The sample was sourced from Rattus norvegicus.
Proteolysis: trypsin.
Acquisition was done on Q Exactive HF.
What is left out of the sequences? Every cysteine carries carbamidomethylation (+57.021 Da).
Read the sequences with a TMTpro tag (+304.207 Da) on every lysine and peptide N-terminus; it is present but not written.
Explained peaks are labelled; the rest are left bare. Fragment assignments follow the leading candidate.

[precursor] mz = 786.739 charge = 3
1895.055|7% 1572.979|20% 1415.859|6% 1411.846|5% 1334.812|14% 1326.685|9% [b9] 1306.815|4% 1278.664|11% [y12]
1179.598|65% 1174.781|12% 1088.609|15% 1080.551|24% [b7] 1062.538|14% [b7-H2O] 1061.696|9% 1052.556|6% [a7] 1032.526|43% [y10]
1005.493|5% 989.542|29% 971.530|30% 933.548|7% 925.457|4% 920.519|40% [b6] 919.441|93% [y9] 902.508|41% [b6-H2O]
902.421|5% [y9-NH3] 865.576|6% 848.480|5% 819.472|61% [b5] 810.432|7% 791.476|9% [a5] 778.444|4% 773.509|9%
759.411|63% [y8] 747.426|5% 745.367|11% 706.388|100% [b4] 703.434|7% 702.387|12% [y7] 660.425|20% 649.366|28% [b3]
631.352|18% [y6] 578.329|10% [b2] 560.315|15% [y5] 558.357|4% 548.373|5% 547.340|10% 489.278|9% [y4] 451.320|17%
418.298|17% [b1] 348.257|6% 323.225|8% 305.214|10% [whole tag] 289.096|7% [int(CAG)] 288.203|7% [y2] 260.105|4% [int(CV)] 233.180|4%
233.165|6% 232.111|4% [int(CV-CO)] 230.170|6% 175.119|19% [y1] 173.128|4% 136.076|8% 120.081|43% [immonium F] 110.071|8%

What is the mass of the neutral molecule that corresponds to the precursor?
2357.195 Da, the result of (m/z minus 1.00728) times 3.

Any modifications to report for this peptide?
No reportable modification.

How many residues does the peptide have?
Length: 19 residues.

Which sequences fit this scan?
  LCAGLTCVFLCGAAANSIR, probability 0.99

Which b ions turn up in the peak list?
b1, b2, b3, b4, b5, b6, b7 and b9.

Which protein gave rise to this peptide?
ATP-binding cassette sub-family B member 10, mitochondrial (Abcb10, Q5FVL8), residues 179 to 197 (shared; other genes: 1).